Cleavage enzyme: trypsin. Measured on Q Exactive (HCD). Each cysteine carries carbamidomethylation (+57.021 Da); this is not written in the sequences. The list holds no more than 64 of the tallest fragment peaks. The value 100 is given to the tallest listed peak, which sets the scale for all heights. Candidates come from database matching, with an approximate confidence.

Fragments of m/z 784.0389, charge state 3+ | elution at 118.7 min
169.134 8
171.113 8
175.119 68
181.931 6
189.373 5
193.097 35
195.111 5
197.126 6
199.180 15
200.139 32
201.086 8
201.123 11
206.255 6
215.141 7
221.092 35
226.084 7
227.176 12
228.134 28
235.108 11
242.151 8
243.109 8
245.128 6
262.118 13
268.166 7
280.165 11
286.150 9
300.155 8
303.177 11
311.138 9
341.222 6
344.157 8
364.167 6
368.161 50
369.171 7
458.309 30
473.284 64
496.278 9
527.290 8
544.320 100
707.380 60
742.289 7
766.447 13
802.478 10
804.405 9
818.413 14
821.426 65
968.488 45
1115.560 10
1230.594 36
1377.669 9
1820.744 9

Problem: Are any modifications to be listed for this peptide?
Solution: No.

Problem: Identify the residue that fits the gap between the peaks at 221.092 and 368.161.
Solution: A residue mass of 147.068, that of phenylalanine (F), matches the observed gap of 147.069.

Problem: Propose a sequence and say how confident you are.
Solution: GYFVQNTYFDFFNYAGLQR, probability 99%

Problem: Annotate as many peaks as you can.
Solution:
internal-GL: 171.113
y1: 175.119
a2: 193.097
internal-VQ-CO: 200.139
b2: 221.092
internal-VQ: 228.134
internal-YA: 235.108
internal-LQ: 242.151
internal-QN: 243.109
internal-FN: 262.118
y2-NH3: 286.150
y2: 303.177
internal-YF: 311.138
internal-QNT: 344.157
b3: 368.161
y4: 473.284
y5-NH3: 527.290
y5: 544.320
y6: 707.380
y7-NH3: 804.405
y7: 821.426
y8: 968.488
y9: 1115.560
y10: 1230.594
y11: 1377.669

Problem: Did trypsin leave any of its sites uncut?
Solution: None were missed.

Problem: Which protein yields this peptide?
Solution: Beta-glucuronidase (GUSB, P08236), residues 198 to 216.